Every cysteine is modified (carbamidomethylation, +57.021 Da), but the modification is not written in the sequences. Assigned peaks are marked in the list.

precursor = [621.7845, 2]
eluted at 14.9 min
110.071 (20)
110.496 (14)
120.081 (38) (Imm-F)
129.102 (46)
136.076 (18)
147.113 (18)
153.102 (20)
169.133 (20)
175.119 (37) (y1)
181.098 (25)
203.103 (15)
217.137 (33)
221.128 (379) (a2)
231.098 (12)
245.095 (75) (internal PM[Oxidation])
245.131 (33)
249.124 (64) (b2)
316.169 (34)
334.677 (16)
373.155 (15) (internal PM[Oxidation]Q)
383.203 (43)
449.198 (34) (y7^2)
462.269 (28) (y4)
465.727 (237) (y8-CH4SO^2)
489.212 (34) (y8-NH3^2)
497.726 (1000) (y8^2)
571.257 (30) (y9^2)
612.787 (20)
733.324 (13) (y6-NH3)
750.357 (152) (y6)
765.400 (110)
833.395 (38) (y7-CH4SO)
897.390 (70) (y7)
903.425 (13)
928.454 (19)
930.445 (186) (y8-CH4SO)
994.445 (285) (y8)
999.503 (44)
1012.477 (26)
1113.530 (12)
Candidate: TFPM[Oxidation]QCSSLR
Match confidence: high, 99%
Modifications: oxidation on M4
Chemical formula: C51H83N15O17S2
Mass error: +0.9 ppm
Intensity explained: 82%
Bonds covered: 6 of 9
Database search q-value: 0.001
Order not shown by the fragments: Q5-C6, S7-L9

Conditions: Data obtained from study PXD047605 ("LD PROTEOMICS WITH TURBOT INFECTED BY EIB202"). The sample was taken from Scophthalmus maximus. Liver homogenised in sucrose buffer, lipid droplets purified by ultracentrifugation and washing, proteins extracted; 4D label-free LC-MS/MS on Q Exactive HF. Sample details: material: liver lipid droplets; time: 48 hours post-injection; treatment: PBS injection (control). The digestion used trypsin. Instrument = Q Exactive HF; fragmentation = HCD.